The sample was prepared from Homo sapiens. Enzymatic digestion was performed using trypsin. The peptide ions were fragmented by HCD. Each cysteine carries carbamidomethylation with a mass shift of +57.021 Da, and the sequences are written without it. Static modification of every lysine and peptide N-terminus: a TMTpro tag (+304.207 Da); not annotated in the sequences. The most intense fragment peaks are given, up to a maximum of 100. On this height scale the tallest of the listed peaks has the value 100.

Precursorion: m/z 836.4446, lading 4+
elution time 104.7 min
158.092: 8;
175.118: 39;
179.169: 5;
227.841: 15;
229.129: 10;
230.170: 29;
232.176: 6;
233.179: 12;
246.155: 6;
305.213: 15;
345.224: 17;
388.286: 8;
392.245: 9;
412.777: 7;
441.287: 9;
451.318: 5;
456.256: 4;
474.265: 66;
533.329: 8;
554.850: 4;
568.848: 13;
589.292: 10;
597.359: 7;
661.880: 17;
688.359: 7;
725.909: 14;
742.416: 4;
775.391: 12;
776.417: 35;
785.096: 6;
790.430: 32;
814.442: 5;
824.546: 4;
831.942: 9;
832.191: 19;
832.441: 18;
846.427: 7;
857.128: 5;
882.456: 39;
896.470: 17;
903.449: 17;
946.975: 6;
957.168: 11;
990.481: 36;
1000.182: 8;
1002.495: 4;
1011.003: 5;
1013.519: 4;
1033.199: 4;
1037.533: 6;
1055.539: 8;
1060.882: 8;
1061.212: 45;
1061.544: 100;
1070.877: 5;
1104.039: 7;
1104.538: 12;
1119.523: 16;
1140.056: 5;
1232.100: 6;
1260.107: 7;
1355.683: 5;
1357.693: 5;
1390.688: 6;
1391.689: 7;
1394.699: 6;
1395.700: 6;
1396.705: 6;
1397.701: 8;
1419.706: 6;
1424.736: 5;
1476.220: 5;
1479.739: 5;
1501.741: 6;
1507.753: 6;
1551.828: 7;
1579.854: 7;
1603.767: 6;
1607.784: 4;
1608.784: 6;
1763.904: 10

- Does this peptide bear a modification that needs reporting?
  None to report.

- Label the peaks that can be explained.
  158.092	y1-NH3
175.118	y1
229.129	y2-NH3
246.155	y2
305.213	cleaved tag
345.224	y3
392.245	b1
412.777	b2^2+
441.287	b3^2+
456.256	y4-H2O
474.265	y4
533.329	b5^2+
568.848	b6^2+
589.292	y5
597.359	b7^2+
661.880	b8^2+
688.359	y6
725.909	b9^2+
775.391	y7
776.417	y12^2+
785.096	b14^3+
790.430	b10^2+
824.546	b2
831.942	parent-H2O^4+
832.191	parent-NH3^4+
832.441	parent-NH3^4+ iso1
846.427	y8
882.456	y14^2+
896.470	b12^2+
903.449	y9
946.975	y15^2+
957.168	b20^3+
990.481	y10
1000.182	b21^3+
1002.495	y16-NH3^2+
1011.003	y16^2+
1033.199	b22^3+
1104.039	y18^2+
1104.538	y18^2+ iso1
1119.523	y11
1260.107	y22^2+
1551.828	y12
1579.854	b10
1763.904	y14

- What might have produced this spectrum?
  SKGPSAGEQEPDKESGASVDEVAR
Estimated confidence: secure